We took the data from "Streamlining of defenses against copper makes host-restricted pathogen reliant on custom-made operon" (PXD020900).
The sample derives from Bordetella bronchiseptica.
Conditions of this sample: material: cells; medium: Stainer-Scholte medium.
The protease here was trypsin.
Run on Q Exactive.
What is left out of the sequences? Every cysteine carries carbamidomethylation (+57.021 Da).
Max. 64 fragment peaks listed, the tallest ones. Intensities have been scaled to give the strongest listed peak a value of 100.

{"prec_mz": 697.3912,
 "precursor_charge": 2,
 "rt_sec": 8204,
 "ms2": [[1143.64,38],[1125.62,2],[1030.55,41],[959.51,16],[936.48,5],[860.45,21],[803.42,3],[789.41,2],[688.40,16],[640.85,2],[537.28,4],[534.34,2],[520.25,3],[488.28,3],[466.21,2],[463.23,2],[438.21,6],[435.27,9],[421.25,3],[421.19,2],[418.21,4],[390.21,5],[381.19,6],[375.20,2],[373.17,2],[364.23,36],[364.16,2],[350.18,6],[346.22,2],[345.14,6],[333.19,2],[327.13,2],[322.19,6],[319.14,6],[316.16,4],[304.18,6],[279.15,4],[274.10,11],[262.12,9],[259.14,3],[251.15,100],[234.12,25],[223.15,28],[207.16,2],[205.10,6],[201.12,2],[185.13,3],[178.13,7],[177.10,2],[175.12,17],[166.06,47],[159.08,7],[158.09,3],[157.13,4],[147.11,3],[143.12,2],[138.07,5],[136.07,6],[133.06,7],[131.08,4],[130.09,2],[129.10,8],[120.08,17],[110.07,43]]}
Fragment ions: y1 (175.12), y3 (375.20), y4 (488.28), y6 (688.40), y7 (803.42), y8 (860.45), y9 (959.51), y10 (1030.55), y11 (1143.64), y12++ (640.85), b2 (251.15), b3 (364.23), b4 (435.27), b5 (534.34), y1-NH3 (158.09), y11-H2O (1125.62), b3-H2O (346.22), a2 (223.15), int. LA-CO (157.13), int. LA (185.13), int. TV (201.12), int. GDT (274.10), int. HLA (322.19), int. VGDT (373.17), int. HLAV (421.25), immonium H (110.07)
Shortlist:
1. IHLAVGDTVLAER [confident, 99%]
Modified residues: none | Chemical formula: C61H104N18O19 | Monoisotopic mass: 1392.7725 Da | Explained intensity: 63% | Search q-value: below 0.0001 | Precursor neutral mass: 1392.768 Da